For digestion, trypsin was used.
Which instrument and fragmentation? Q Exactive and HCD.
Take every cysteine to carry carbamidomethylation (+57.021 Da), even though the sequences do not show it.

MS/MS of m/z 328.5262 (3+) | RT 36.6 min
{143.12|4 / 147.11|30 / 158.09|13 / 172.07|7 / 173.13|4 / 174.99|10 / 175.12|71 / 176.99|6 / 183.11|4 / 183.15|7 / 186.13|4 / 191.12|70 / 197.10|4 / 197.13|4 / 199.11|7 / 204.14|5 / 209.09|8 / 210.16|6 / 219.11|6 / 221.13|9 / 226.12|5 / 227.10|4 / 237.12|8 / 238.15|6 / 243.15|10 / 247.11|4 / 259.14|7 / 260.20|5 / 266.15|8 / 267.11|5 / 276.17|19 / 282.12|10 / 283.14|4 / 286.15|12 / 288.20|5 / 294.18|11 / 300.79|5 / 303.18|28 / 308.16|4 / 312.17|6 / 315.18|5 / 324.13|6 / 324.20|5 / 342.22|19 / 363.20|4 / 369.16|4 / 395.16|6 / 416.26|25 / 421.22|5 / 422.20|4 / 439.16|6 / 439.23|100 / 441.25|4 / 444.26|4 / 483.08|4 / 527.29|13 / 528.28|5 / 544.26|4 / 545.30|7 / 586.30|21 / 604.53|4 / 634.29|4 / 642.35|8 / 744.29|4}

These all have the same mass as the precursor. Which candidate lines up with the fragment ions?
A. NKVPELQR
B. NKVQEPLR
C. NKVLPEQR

A, peptide NKVPELQR.

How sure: 0.99
Fragment assignments: y1-NH3 158.09 | y1 175.12 | b2-NH3 226.12 | b2 243.15 | y2-NH3 286.15 | y2 303.18 | b3-H2O 324.20 | b3 342.22 | y3 416.26 | y4-H2O 527.29 | y4-NH3 528.28 | y4 545.30 | y5 642.35